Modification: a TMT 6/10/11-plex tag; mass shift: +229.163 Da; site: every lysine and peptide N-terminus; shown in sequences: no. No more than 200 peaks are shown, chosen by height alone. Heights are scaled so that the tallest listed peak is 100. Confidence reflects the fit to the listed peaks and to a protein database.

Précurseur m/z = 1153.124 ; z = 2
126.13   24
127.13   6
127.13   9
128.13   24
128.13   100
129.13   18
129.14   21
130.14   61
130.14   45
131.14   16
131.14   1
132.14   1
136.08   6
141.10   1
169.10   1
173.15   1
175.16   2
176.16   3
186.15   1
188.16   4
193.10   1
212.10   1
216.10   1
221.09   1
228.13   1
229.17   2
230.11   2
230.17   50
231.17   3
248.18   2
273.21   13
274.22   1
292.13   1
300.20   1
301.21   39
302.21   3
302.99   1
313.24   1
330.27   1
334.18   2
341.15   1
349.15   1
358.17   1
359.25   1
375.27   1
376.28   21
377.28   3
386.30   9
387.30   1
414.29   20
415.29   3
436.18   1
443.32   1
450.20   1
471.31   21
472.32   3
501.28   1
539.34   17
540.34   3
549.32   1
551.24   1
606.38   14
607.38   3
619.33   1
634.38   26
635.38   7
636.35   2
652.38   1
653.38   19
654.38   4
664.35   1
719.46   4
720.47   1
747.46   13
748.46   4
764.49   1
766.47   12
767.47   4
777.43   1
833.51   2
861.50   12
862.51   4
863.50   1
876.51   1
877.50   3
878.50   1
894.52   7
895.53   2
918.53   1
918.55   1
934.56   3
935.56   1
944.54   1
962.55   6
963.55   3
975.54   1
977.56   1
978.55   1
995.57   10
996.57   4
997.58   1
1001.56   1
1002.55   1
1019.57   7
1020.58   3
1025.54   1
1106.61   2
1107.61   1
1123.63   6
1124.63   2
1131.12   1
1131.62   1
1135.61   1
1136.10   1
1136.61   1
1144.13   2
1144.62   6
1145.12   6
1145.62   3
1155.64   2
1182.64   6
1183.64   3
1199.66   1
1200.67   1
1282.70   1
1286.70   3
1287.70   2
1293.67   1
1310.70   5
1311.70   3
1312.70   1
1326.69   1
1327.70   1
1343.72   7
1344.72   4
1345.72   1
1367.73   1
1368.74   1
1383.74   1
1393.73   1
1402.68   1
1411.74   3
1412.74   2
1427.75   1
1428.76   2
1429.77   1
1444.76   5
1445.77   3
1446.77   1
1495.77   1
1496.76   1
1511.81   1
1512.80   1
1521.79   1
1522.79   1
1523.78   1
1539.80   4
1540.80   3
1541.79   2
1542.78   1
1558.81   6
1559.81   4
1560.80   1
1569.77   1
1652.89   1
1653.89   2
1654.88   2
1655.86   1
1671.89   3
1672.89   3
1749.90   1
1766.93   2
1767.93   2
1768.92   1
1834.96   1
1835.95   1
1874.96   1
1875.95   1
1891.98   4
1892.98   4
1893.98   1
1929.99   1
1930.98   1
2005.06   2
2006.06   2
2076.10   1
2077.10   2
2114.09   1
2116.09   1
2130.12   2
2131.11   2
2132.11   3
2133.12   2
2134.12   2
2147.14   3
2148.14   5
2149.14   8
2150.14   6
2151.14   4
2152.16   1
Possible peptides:
- AIGYLNTGYQTQLNYK (0.99)
Cleavages seen: 15 of 15; Order not shown by the fragments: none
Fragment matches: reporter ion 126.13 | reporter ion 127.13 | reporter ion 127.13 | reporter ion 128.13 | reporter ion 128.13 | reporter ion 129.13 | reporter ion 129.14 | reporter ion 130.14 | reporter ion 130.14 | reporter ion 131.14 | reporter ion 131.14 | reporter ion iso1 132.14 | Imm-Y 136.08 | int. GY-CO 193.10 | int. QT-H2O 212.10 | int. NT 216.10 | int. GY 221.09 | int. LN 228.13 | int. QT 230.11 | tag ion 230.17 | tag ion iso1 231.17 | a1 273.21 | a1 iso1 274.22 | int. YQ 292.13 | b1 301.21 | b1 iso1 302.21 | int. IGY 334.18 | int. GYQ 349.15 | int. QTQ 358.17 | y1-NH3 359.25 | y1 376.28 | y1 iso1 377.28 | a2 386.30 | a2 iso1 387.30 | b2 414.29 | b2 iso1 415.29 | int. NTGY 436.18 | a3 443.32 | int. TGYQ 450.20 | b3 471.31 | b3 iso1 472.32 | y2 539.34 | y2 iso1 540.34 | a4 606.38 | a4 iso1 607.38 | b4 634.38 | y3-H2O 635.38 | y3-NH3 636.35 | y3 653.38 | y3 iso1 654.38 | a5 719.46 | a5 iso1 720.47 | b5 747.46 | y4-H2O 748.46 | y4 766.47 | y4 iso1 767.47 | a6 833.51 | b6 861.50 | b6 iso1 862.51 | b6 iso2 863.50 | y5-NH3 877.50 | y5-NH3 iso1 878.50 | y5 894.52 | y5 iso1 895.53 | a7 934.56 | a7 iso1 935.56 | b7-H2O 944.54 | b7 962.55 | b7 iso1 963.55 | y6-H2O 977.56 | y6-NH3 978.55 | y6 995.57 | y6 iso1 996.57 | y6 iso2 997.58 | b8-H2O 1001.56 | b8-H2O iso1 1002.55 | b8 1019.57 | b8 iso1 1020.58 | y7-NH3 1106.61 | y7-NH3 iso1 1107.61 | y7 1123.63 | y7 iso1 1124.63 | precursor-H2O^2 1144.13 | precursor-NH3^2 1144.62 | precursor-NH3^2 iso1 1145.12 | precursor-NH3^2 iso2 1145.62 | b9 1182.64 | b9 iso1 1183.64 | a10 1282.70 | y8 1286.70 | y8 iso1 1287.70 | b10-NH3 1293.67 | b10 1310.70 | b10 iso1 1311.70 | b10 iso2 1312.70 | y9-NH3 1326.69 | y9-NH3 iso1 1327.70 | y9 1343.72 | y9 iso1 1344.72 | y9 iso2 1345.72 | a11 1383.74 | b11-H2O 1393.73 | b11 1411.74 | b11 iso1 1412.74 | y10-NH3 1427.75 | y10-NH3 iso1 1428.76 | y10-NH3 iso2 1429.77 | y10 1444.76 | y10 iso1 1445.77 | y10 iso2 1446.77 | a12 1511.81 | a12 iso1 1512.80 | b12-H2O 1521.79 | b12-H2O iso1 1522.79 | b12-H2O iso2 1523.78 | b12 1539.80 | b12 iso1 1540.80 | b12 iso2 1541.79 | b12 iso3 1542.78 | y11 1558.81 | y11 iso1 1559.81 | y11 iso2 1560.80 | b13 1652.89 | y12-H2O 1653.89 | y12-H2O iso1 1654.88 | y12-H2O iso2 1655.86 | y12 1671.89 | y12 iso1 1672.89 | b14-NH3 1749.90 | b14 1766.93 | b14 iso1 1767.93 | b14 iso2 1768.92 | y13 1834.96 | y13 iso1 1835.95 | y14-NH3 1874.96 | y14-NH3 iso1 1875.95 | y14 1891.98 | y14 iso1 1892.98 | y14 iso2 1893.98 | b15 1929.99 | b15 iso1 1930.98 | y15 2005.06 | y15 iso1 2006.06

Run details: Organism of origin: Equus caballus. The sample: strain: Warmblood; material: gluteus medius muscle; mixed groups: myofibrillar myopathy and control horses in one TMT10 set; extract: RIPA buffer protein extract, tryptic peptides. Proteins were cut into peptides with trypsin. Note that the instrument was Q Exactive HF.